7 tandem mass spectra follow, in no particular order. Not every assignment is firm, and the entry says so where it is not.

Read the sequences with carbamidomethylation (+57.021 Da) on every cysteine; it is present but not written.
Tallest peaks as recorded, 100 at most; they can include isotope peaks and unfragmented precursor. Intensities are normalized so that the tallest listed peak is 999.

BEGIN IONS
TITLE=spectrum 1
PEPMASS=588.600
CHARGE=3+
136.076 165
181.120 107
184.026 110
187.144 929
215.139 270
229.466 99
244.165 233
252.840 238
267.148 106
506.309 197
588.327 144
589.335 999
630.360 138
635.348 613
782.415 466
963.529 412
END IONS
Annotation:
635.348 → y5
782.415 → y6
506.309 → y4
Rank 1: CNASWSEFFEAFIR
Reliability: possible
Could also be: none found

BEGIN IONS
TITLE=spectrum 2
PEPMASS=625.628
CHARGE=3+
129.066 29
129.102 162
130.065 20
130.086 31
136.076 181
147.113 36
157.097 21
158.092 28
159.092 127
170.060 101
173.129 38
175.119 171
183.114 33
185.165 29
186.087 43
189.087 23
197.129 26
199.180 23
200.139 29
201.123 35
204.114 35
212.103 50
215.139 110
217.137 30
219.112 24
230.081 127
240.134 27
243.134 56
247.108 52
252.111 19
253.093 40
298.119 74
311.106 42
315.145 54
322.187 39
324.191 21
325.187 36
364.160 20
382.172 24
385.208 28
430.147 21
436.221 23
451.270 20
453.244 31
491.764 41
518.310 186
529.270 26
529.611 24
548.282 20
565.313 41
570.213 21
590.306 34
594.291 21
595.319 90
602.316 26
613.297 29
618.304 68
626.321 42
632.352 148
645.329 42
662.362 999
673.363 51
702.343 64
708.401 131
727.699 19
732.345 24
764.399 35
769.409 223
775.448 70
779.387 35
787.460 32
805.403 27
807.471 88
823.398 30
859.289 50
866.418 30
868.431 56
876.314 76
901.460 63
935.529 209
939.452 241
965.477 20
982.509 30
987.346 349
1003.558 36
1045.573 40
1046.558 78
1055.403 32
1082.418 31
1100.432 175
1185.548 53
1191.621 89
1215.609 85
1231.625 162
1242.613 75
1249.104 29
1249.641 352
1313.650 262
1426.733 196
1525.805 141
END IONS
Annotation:
662.362 → y5
987.346 → b9
136.076 → immonium Y
1100.432 → b10
175.119 → y1
775.448 → y6
859.289 → b8
645.329 → y5-NH3
565.313 → y4
325.187 → int. IPN
1082.418 → b10-H2O
158.092 → y1-NH3
430.147 → b8++
451.270 → y3
548.282 → y4-NH3
Rank 1: SGMSHDEDQLIPNLYR
Reliability: probable
Could also be: none found

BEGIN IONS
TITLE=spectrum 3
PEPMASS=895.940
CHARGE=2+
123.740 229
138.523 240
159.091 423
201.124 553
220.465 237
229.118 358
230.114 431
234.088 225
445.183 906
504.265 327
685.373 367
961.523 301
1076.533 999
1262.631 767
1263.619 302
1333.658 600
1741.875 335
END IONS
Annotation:
1076.533 → y8
1262.631 → y9
1333.658 → y10
201.124 → a2
230.114 → int. TQ
159.091 → immonium W
685.373 → y5
229.118 → b2
961.523 → y7
Rank 1: DLTQAWDLYYTVFR
Reliability: probable
Could also be: none found

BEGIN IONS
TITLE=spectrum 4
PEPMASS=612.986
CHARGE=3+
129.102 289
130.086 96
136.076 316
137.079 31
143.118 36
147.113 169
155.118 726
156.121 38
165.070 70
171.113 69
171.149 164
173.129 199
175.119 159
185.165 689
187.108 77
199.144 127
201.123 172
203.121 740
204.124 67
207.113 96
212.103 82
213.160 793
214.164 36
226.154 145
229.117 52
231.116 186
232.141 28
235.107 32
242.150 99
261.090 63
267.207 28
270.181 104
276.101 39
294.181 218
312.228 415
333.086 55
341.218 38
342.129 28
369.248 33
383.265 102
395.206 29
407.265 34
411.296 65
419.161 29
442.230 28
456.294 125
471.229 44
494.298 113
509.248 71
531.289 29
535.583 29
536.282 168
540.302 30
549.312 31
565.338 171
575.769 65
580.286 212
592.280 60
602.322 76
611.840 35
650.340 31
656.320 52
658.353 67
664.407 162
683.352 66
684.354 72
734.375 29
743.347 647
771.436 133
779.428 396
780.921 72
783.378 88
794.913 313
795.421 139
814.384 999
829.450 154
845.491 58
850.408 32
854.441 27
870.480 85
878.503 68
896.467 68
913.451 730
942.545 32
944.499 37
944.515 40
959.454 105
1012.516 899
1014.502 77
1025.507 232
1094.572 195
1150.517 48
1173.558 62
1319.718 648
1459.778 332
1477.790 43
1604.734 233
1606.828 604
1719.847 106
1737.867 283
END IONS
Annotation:
203.121 → a2
1319.718 → y12
1606.828 → y15
779.428 → y7
1459.778 → y14-H2O
794.913 → y15-H2O++
129.102 → y1-H2O
1737.867 → y16
294.181 → y2
1094.572 → y10
231.116 → b2
565.338 → y5
147.113 → y1
536.282 → y15+++
664.407 → y6
795.421 → y15-H2O++ 13C
494.298 → y4
1719.847 → y16-H2O
959.454 → b9
130.086 → y1-NH3
878.503 → y8
204.124 → a2 13C
1173.558 → b11
656.320 → int. PKDTVD
471.229 → b9-H2O++
1477.790 → y14
407.265 → y3
419.161 → int. MEGT
442.230 → int. TPKD
Rank 1: VMEGTPKDTVDVASLFK
Reliability: confident
Could also be: none found

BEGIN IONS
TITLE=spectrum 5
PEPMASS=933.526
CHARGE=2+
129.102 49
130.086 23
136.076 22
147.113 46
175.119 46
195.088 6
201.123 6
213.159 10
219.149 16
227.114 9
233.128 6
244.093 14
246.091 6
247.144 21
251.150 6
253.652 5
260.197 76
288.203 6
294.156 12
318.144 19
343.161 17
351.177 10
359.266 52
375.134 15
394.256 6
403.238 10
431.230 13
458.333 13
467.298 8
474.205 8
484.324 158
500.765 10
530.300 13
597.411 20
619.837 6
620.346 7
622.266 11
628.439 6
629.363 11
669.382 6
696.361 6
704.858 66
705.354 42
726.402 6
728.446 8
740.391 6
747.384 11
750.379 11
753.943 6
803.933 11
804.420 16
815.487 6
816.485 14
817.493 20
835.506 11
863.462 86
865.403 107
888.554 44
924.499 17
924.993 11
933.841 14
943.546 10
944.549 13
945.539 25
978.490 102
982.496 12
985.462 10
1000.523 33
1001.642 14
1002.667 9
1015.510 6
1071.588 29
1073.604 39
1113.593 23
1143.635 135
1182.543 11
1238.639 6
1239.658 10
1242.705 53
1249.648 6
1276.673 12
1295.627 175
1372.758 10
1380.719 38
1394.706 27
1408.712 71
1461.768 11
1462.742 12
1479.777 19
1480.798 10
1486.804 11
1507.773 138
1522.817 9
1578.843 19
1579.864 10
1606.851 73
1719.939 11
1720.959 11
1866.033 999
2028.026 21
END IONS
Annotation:
1866.033 → precursor
1295.627 → b11
1507.773 → b13
865.403 → b7
978.490 → b8
260.197 → y2
1606.851 → b14
1408.712 → b12
704.858 → b12++
359.266 → y3
129.102 → y1-H2O
147.113 → y1
888.554 → y8
705.354 → b12++ 13C
1380.719 → a12
130.086 → y1-NH3
136.076 → immonium Y
1479.777 → a13
318.144 → int. PYG
1001.642 → y9
458.333 → y4
530.300 → int. PYGLV
431.230 → int. IPYG
1719.939 → b15
803.933 → b14++
629.363 → int. PYGLVV
750.379 → b6
227.114 → b2-NH3
628.439 → y6
Rank 1: SRYTLEDIPYGLVVIK
Reliability: confident
Could also be: none found

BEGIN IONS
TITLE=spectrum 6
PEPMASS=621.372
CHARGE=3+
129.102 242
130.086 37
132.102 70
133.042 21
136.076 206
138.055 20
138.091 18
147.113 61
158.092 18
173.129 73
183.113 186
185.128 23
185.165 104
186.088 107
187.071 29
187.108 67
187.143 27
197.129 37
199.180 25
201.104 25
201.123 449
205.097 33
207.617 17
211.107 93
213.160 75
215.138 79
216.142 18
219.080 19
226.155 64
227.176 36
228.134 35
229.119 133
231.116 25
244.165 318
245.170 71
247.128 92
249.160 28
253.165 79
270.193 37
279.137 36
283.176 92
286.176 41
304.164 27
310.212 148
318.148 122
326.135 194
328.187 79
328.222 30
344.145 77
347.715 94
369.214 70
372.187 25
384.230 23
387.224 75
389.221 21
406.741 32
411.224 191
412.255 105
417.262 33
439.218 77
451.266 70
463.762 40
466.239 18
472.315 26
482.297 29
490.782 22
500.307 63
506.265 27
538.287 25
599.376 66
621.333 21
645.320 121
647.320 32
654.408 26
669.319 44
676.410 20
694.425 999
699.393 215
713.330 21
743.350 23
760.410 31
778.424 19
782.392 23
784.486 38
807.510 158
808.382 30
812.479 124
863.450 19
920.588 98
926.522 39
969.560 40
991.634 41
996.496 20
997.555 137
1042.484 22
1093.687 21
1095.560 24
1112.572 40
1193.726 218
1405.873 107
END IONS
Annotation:
694.425 → y7
201.123 → a2
244.165 → y2
129.102 → y1-H2O
1193.726 → y12
326.135 → b3-H2O
807.510 → y8
229.119 → b2
1405.873 → y14
412.255 → y4
185.165 → int. IV-CO
920.588 → y9
347.715 → y7++
211.107 → b2-H2O
283.176 → int. PGK
215.138 → int. IT
328.187 → int. VDI
439.218 → b4-H2O
344.145 → b3
387.224 → int. ITTA
213.160 → int. IV
245.170 → y2 13C
451.266 → int. PGKPA
226.155 → y2-H2O
147.113 → y1
286.176 → int. TAL
991.634 → y10
197.129 → int. IT-H2O
130.086 → y1-NH3
227.176 → int. LI
187.143 → int. IT-CO
199.180 → int. LI-CO
538.287 → b5-H2O
185.128 → int. AL
216.142 → int. IT 13C
Rank 1: EVDIVITTALIPGKPAPK
Reliability: confident
Could also be: none found

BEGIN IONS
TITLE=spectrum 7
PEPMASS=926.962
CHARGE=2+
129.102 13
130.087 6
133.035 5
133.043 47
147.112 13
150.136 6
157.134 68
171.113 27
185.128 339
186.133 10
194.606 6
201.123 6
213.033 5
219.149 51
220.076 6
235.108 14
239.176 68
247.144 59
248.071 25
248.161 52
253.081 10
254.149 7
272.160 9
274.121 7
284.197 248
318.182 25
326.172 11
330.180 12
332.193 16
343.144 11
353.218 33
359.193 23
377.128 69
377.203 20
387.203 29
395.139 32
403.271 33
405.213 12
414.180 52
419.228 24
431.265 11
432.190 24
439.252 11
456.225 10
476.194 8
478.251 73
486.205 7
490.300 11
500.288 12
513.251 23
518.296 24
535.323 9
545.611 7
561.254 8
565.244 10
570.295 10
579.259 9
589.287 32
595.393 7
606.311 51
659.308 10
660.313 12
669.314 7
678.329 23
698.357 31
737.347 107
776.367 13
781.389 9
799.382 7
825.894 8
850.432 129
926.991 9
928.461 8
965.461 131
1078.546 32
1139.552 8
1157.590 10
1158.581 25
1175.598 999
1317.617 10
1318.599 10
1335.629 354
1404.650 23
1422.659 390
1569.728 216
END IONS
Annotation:
1175.598 → y10
1422.659 → y12
1335.629 → y11
185.128 → b2
284.197 → b3
1569.728 → y13
965.461 → y8
850.432 → y7
737.347 → y6
478.251 → y4
377.128 → int. FSC-H2O
157.134 → a2
247.144 → int. VF
248.161 → y2
606.311 → y5
219.149 → int. VF-CO
133.043 → immonium C(cam)
403.271 → a4
589.287 → y5-NH3
395.139 → int. FSC
1078.546 → y9
698.357 → int. PLDLMQ
171.113 → int. AV
248.071 → int. SC
318.182 → int. AVF
1158.581 → y10-NH3
518.296 → b5
678.329 → b6
359.193 → y3-H2O
1404.650 → y12-H2O
377.203 → y3
235.108 → int. FS
129.102 → y1-H2O
776.367 → y13-H2O++
147.112 → y1
660.313 → b6-H2O
405.213 → int. AVFS
500.288 → b5-H2O
431.265 → b4
326.172 → int. PLD
490.300 → a5
439.252 → int. PLDL
186.133 → b2 13C
1318.599 → y11-NH3
570.295 → int. PLDLM
1157.590 → y10-H2O
659.308 → y11-H2O++
1317.617 → y11-H2O
825.894 → y14-H2O++
486.205 → int. CPLD
220.076 → int. SC-CO
130.087 → y1-NH3
Rank 1: IAVFSCPLDLMQTETK
Reliability: confident
Could also be: none found

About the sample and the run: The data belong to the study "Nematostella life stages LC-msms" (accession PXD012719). Sample source (organism): Nematostella vectensis. Enzyme used for proteolysis: trypsin. For these measurements the instrument was Q Exactive. Fragment peaks have been charge-reduced to 1+ wherever their charge could be determined.